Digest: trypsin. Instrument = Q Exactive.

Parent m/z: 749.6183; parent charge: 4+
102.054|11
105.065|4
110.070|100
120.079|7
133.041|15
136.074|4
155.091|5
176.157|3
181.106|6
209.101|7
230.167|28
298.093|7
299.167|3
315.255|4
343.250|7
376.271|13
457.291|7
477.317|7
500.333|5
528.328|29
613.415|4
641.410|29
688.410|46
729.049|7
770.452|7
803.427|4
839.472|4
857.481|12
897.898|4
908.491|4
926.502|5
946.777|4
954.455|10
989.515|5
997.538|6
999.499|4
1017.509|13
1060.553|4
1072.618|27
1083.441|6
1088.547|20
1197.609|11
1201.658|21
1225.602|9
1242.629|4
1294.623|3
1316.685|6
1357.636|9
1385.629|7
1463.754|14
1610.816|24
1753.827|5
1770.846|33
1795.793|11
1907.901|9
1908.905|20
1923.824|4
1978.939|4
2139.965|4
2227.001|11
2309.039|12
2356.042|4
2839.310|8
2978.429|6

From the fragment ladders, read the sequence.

The precursor at m/z 749.6183, charge 4+, has a neutral mass of 2994.444 Da.

The y ladder begins at 19.018 (water plus a proton) and is read from the C-terminus:
y1 376.271: +357.253 = K(+229.16)
y2 477.317: +101.046 = T
y4 688.410: +211.093 = a gap, perhaps N + P
y(n) 1072.618: +384.208 = a gap (residues unknown)
y(n) 1201.658: +129.040 = E
y(n) 1316.685: +115.027 = D
y(n) 1463.754: +147.069 = F
y(n) 1610.816: +147.062 = F
y(n) 1770.846: +160.030 = C(+57.02)
y(n) 1907.901: +137.055 = H
y(n) 1978.939: +71.038 = A
Remaining mass between the last y ion and MH+: 1016.51 = a gap (residues unknown)

From the N-terminus, the b series, with one proton (1.007) as its origin:
b1 343.250: +342.243 = L/I with the terminal +229.16
b2 457.291: +114.041 = N
b3 528.328: +71.037 = A
b4 641.410: +113.082 = L/I
b5 770.452: +129.042 = E
b6 857.481: +87.029 = S
b7 1017.509: +160.028 = C(+57.02)
b8 1088.547: +71.038 = A
b9 1225.602: +137.055 = H
b10 1385.629: +160.027 = C(+57.02)
b(n) 1923.824: +538.195 = a gap (residues unknown)

So far the sequence reads (tmt)-LNALESC(cam)AHC(cam)FFDE<384.208><211.093>TK(tmt), with masses in place of the unread parts. Leu and Ile weigh the same, so both are written L.

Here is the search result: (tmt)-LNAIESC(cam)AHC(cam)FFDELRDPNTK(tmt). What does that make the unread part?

- LRD: calculated 384.212, observed 384.208
- PN: calculated 211.096, observed 211.093
Calculated mass 2994.473 Da; observed 2994.444 Da.

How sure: near certain, 99%
Assigned peaks: 376.271 y1, 477.317 y2, 688.410 y4, 1072.618 y7, 1201.658 y8, 1316.685 y9, 1463.754 y10, 1610.816 y11, 1770.846 y12, 1907.901 y13, 954.455 y13²⁺, 1978.939 y14, 343.250 b1, 457.291 b2, 528.328 b3, 641.410 b4, 770.452 b5, 857.481 b6, 1017.509 b7, 1088.547 b8, 1225.602 b9, 1385.629 b10, 897.898 b13²⁺, 1923.824 b14, 1753.827 y12-NH3, 839.472 b6-H2O, 999.499 b7-H2O, 315.255 a1, 500.333 a3, 613.415 a4, 989.515 a7, 1060.553 a8, 1197.609 a9, 1357.636 a10, 181.106 int AH-CO, 209.101 int AH, 298.093 int HC(cam), 299.167 int NAI, 102.054 immonium E, 110.070 immonium H, 120.079 immonium F, 133.041 immonium C(cam), 230.167 cleaved tag, 1908.905 y13 13C